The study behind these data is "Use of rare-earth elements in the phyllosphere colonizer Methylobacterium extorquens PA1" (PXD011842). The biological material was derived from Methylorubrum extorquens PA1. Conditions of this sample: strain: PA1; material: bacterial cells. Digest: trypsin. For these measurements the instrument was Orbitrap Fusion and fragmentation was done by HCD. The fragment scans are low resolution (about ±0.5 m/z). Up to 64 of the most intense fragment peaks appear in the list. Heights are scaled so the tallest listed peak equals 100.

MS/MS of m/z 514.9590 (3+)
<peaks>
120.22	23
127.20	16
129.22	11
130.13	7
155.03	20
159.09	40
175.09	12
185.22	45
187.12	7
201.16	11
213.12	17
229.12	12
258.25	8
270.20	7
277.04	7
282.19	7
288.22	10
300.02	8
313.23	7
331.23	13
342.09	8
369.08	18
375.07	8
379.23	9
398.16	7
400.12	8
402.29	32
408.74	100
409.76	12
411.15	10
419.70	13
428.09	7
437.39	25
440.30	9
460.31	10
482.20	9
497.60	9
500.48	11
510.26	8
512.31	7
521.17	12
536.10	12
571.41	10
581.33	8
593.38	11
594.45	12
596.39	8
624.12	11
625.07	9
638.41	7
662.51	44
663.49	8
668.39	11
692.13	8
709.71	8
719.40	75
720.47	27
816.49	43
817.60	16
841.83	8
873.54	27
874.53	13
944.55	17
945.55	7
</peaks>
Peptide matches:
1. IVEASVAGPGFINLR 99%
Modifications: none
Theoretical neutral mass: 1541.8566 Da
Share of listed intensity explained: 58%
Bonds covered: 11 of 14
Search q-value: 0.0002
Protein's organism: Methylorubrum extorquens
Neutral mass: 1541.855 Da
Fragment assignments:
| m/z | ion |
|---|---|
| 175.09 | y1 |
| 288.22 | y2 |
| 402.29 | y3 |
| 258.25 | y4++ |
| 662.51 | y5 |
| 719.40 | y6 |
| 816.49 | y7 |
| 408.74 | y7++ |
| 873.54 | y8 |
| 437.39 | y8++ |
| 944.55 | y9 |
| 213.12 | b2 |
| 342.09 | b3 |
| 571.41 | b12++ |
| 270.20 | y2-H2O |
| 482.20 | b5-H2O |
| 581.33 | b6-H2O |
| 185.22 | a2 |
| 120.22 | imm(F) |
| 663.49 | y5 isotope |
| 720.47 | y6 isotope |
| 817.60 | y7 isotope |
| 874.53 | y8 isotope |
| 945.55 | y9 isotope |